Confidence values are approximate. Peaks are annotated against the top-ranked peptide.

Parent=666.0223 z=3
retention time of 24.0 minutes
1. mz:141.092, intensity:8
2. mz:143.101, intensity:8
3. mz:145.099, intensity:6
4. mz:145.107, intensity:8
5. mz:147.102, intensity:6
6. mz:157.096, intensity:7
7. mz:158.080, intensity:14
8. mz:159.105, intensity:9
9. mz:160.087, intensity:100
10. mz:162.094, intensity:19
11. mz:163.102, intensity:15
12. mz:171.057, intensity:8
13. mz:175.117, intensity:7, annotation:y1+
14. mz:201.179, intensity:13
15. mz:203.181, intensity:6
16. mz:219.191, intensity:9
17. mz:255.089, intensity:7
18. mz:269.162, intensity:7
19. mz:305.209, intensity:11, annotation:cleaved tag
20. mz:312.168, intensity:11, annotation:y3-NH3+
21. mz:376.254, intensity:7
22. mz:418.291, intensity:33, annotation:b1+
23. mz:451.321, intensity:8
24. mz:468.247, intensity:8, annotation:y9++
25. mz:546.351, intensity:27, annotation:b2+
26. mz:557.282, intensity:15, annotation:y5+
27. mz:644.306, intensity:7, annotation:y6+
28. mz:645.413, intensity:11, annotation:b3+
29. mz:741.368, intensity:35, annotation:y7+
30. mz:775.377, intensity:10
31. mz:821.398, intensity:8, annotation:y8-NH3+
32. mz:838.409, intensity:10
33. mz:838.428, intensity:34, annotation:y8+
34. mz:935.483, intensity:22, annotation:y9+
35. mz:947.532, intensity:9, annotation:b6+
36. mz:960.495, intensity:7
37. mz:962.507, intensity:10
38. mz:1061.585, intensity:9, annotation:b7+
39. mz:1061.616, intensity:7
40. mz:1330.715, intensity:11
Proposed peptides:
1) [iTRAQ8plex]-IQVSSQNPPPSPMPGR, probability 0.99
Mods: an iTRAQ 8-plex tag on the N-terminus
Calculated monoisotopic mass: 1995.0514 Da
Matched intensity: 43%
Backbone bonds with an ion: 10 of 15
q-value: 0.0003
Residues the ladder does not order: S4-Q6, P12-G15

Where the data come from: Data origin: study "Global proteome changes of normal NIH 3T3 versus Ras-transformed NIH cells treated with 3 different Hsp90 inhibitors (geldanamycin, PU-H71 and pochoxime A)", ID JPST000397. Sample organism: Mus musculus. Conditions of this sample: material: cultured fibroblast cells; time: 24 h treatment; medium: DMEM with 10% fetal bovine serum; mixed in run: normal NIH-3T3 and Ras-transformed NIH-3T3 cells treated with vehicle (DMSO), geldanamycin, PU-H71 or pochoxime A. Enzyme: trypsin. Note that the instrument was TripleTOF 5600.